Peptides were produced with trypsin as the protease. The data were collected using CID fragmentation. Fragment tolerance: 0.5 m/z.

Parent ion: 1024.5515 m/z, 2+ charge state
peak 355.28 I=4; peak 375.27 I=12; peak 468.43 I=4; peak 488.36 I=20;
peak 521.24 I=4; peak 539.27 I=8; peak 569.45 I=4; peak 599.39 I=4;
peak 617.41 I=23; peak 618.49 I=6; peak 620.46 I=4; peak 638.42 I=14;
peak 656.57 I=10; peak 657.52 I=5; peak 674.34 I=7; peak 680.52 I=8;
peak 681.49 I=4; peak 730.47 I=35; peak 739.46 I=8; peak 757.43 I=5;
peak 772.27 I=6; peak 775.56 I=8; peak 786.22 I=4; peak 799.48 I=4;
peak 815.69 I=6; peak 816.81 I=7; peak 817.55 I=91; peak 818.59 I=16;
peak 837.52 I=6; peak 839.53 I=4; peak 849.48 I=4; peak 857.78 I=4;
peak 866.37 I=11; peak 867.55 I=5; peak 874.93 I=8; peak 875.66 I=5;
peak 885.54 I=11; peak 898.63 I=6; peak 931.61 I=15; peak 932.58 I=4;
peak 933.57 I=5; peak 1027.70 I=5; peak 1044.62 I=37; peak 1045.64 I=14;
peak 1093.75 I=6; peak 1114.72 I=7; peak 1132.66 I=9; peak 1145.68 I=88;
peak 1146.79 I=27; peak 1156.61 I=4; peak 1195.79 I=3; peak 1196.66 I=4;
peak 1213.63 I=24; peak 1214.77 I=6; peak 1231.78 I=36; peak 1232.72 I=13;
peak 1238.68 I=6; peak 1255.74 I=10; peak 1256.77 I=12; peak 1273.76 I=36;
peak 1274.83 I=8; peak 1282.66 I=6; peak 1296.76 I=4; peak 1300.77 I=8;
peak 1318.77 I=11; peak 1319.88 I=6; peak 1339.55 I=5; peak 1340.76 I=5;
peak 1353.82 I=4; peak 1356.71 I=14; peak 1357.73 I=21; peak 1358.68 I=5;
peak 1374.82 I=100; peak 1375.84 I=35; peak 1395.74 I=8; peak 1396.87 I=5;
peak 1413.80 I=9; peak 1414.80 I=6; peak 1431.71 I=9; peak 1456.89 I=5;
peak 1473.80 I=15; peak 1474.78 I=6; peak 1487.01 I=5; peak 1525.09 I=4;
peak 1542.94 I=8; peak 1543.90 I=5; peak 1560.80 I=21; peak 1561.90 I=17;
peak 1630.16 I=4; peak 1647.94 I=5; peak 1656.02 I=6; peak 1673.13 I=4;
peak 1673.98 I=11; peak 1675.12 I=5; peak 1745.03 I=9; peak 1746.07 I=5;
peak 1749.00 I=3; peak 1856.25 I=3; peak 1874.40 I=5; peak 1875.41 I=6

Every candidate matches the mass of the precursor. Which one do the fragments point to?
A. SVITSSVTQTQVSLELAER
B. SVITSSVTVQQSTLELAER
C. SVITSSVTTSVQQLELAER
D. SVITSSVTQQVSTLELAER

SVITSSVTQTQVSLELAER, labeled A. The b and y ions that match come to 24 for A, 19 for B, 19 for C and 20 for D.

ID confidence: near certain
Identified fragments: {"1374.82": "y12", "817.55": "y7", "1145.68": "y10", "1044.62": "y9", "1231.78": "b12", "1273.76": "y11", "1375.84": "y12 13C", "730.47": "y6", "1146.79": "y10 13C", "1213.63": "b12-H2O", "617.41": "y5", "1560.80": "y14 or b15", "1357.73": "y12-NH3", "488.36": "y4 or b5", "818.59": "y7 13C", "931.61": "y17++", "1473.80": "y13", "1356.71": "y12-H2O", "1045.64": "y9 13C", "1232.72": "b12 13C", "375.27": "y3", "1256.77": "y11-NH3", "1318.77": "b13", "1673.98": "b16", "885.54": "b9-H2O", "656.57": "b7-H2O", "1255.74": "y11-H2O", "1132.66": "b11", "1413.80": "b14-H2O", "1431.71": "b14", "1745.03": "b17", "1300.77": "b13-H2O", "874.93": "y16++", "1274.83": "y11 13C", "775.56": "b8", "1114.72": "b11-H2O", "674.34": "b7", "1474.78": "y13 13C", "898.63": "y8-H2O", "1319.88": "b13 13C", "1656.02": "b16-H2O", "618.49": "y5 13C", "1027.70": "y9-NH3", "757.43": "b8-H2O", "1647.94": "y15", "657.52": "b7-H2O 13C", "1358.68": "y12-NH3 13C", "1675.12": "b16 13C", "1746.07": "b17 13C", "1456.89": "y13-NH3", "599.39": "y5-H2O", "799.48": "y7-H2O", "1749.00": "y16"}